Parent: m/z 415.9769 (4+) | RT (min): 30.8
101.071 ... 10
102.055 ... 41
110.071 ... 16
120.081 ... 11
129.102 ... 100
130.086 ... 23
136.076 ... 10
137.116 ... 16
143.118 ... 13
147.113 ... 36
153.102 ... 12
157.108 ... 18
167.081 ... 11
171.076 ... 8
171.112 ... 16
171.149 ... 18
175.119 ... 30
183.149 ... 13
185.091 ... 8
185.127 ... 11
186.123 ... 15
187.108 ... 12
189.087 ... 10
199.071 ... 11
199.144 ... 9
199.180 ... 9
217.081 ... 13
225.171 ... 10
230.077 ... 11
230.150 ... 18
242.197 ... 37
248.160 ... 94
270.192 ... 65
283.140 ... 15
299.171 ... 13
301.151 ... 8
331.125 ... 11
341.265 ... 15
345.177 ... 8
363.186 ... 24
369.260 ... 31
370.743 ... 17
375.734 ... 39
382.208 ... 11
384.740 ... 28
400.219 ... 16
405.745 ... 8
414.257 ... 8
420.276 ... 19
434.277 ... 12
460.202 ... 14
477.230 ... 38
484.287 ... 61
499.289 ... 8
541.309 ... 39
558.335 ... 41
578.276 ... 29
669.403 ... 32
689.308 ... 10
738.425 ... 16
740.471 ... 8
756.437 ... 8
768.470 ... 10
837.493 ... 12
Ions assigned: y1 +K (147.113) | y2 +T (248.160) | y3 +D (363.186) | y4 +N (477.230) | y5 +T (578.276) | b2 +RI (270.192) | b3 +V (369.260) | b4 +D (484.287) | b5 +G (541.309) | b6 +K (669.403) | b7 +V (768.470) | b7++ (384.740) | b8++ +V (434.277) | y1-H2O (129.102) | y1-NH3 (130.086) | y2-H2O (230.150) | y3-H2O (345.177) | y4-NH3 (460.202) | y6-H2O (689.308) | b7-H2O++ (375.734) | a2 (242.197) | a3 (341.265) | int VV-CO (171.149) | int GK (186.123) | int VS (187.108) | int SE-CO (189.087) | int SE-H2O (199.071) | int VV (199.144) | int SE (217.081) | int ND (230.077) | int DGK (301.151) | int TND (331.125) | int VDGK (400.219) | imm E (102.055)
Best match: RIVDGKVVSETNDTK (0.99)
Modified residues: none | Chemical formula: C69H121N21O26 | Precursor mass error: -0.4 ppm | Matched intensity: 70% | Bonds covered: 12 of 14 | Taxon: Homo sapiens | Residues whose order the peaks leave open: R1-I2, S9-E10

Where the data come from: Sample from Homo sapiens. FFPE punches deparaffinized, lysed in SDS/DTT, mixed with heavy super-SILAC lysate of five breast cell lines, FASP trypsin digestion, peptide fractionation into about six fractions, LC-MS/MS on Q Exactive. Recorded for this sample: material: breast tumour tissue (FFPE) spiked with super-SILAC mix. Enzymatic digestion was performed using trypsin. Fragmentation technique: HCD.